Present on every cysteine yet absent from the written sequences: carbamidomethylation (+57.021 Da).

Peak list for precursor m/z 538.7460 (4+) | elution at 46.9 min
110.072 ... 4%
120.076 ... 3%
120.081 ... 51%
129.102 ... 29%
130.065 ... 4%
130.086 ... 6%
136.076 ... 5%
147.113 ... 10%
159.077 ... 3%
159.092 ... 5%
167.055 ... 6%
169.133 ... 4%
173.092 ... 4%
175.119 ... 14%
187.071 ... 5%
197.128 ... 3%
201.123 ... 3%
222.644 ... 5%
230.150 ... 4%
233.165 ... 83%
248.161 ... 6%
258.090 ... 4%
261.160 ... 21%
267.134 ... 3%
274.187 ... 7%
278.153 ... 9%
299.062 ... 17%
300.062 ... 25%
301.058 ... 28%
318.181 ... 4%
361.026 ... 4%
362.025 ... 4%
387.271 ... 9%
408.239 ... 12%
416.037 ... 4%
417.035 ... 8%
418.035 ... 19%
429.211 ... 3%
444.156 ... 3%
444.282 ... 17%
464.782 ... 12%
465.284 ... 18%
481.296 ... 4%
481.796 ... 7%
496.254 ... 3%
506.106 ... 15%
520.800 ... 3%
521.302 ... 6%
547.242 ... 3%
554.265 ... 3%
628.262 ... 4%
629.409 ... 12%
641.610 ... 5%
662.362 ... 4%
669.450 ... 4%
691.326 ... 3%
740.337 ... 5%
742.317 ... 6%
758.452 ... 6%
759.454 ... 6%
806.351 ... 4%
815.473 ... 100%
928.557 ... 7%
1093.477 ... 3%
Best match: KTPCGEGSK(gg)TWDHFEMK - fairly high, 90%; K(gg)TPCGEGSKTWDHFEMK - very low, 5%
The fragments leave the site open.
Intensity explained: 20%
Bond coverage: 8 of 16
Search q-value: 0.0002
Assigned peaks, assuming the first: 147.113: y1, 278.153: y2, 554.265: y4, 691.326: y5, 806.351: y6, 1093.477: y8, 547.242: y8(2+), 740.337: y11(2+), 641.610: y15(3+), 230.150: b2, 129.102: y1-H2O, 130.086: y1-NH3, 110.072: immonium H, 120.081: immonium F, 159.092: immonium W

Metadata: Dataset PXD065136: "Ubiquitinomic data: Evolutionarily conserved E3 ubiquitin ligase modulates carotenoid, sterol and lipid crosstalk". The specimen is from Phaffia rhodozyma. Proteolytic enzyme: trypsin. The fragmentation method was HCD, and the measurements were made on Q Exactive HF-X.